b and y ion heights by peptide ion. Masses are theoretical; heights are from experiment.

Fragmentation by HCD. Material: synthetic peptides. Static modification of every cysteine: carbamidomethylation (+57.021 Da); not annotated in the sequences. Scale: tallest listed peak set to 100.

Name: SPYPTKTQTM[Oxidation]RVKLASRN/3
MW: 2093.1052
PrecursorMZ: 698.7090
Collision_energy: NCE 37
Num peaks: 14
133.061 3 y1
185.092 100 b2
348.155 23 b3
447.231 3 y4
560.315 10 y5
596.335 3 y10^2
660.364 10 y11^2
688.410 6 y6
710.888 26 y12^2
774.936 19 y13^2
787.478 10 y7
825.459 29 y14^2
873.986 97 y15^2
955.517 16 y16^2

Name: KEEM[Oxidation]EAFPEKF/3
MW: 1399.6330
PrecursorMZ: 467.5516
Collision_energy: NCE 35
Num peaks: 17
166.086 43 y1
258.145 14 b2
260.642 54 y4^2
267.615 10 b4^2
294.181 85 y2
332.136 28 b5^2
334.176 5 y5^2
367.655 2 b6^2
387.187 16 b3
423.224 17 y3
520.277 100 y4
534.223 26 b4
663.265 65 b5
667.345 26 y5
734.303 43 b6
738.382 1 y6
881.371 2 b7

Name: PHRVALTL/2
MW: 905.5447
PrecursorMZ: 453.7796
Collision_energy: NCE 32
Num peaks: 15
132.102 54 y1
233.150 77 y2
235.119 24 b2
245.648 5 b4^2
281.166 78 b5^2
337.708 58 b6^2
388.232 27 b7^2
391.220 22 b3
405.253 19 y7^2
490.288 10 b4
561.326 76 b5
672.440 38 y6
674.410 100 b6
775.457 19 b7
809.499 61 y7

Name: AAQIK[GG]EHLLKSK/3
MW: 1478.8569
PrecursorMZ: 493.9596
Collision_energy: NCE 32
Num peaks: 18
143.081 46 b2
147.113 17 y1
234.145 39 y2
271.140 29 b3
362.240 17 y3
363.237 7 y6^2
384.224 4 b4
475.324 24 y4
548.827 58 y8^2
588.408 17 y5
605.369 100 y9^2
623.867 5 b10^2
669.399 23 y10^2
704.917 23 y11^2
725.467 16 y6
854.509 19 y7
1096.647 14 y8
1209.731 3 y9

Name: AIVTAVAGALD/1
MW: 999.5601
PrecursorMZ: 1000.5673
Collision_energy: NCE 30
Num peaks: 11
185.128 18 b2
247.129 7 y2
284.197 22 b3
385.245 32 b4
446.225 5 y5
456.282 100 b5
545.293 9 y6
555.350 53 b6
626.387 21 b7
683.409 45 b8
754.446 28 b9

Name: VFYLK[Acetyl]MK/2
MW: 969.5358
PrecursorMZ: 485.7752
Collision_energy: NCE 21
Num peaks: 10
147.113 2 y1
247.144 39 b2
278.153 2 y2
362.707 5 y5^2
410.207 6 b3
436.241 6 y6^2
448.259 8 y3
561.343 15 y4
724.406 100 y5
871.475 20 y6

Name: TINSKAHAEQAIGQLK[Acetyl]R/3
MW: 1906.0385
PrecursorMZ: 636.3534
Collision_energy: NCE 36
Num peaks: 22
175.119 17 y1
215.139 26 b2
329.182 4 b3
345.224 3 y2
458.309 14 y3
476.746 4 b9^2
540.775 13 b10^2
586.367 12 y4
615.346 4 b6
643.389 100 y5
646.857 17 y11^2
682.376 4 y12^2
746.423 4 y13^2
756.473 45 y6
827.510 40 y7
846.961 33 y15^2
955.568 23 y8
1084.611 20 y9
1151.580 5 b11
1155.648 28 y10
1292.707 17 y11
1363.744 13 y12

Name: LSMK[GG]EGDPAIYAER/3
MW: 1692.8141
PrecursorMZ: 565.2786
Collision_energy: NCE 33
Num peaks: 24
175.119 11 y1
201.123 9 b2
269.635 3 y4^2
304.162 5 y2
326.177 3 y5^2
375.199 27 y3
410.222 19 y7^2
438.200 2 b7^2
486.726 1 b8^2
522.245 3 b9^2
538.262 100 y4
574.302 5 b4
651.346 66 y5
681.836 4 y11^2
703.344 4 b5
722.383 24 y6
747.356 1 y12^2
760.366 2 b6
819.436 27 y7
875.393 14 b7
991.484 6 y9
1043.483 16 b9
1120.527 5 y10
1156.567 2 b10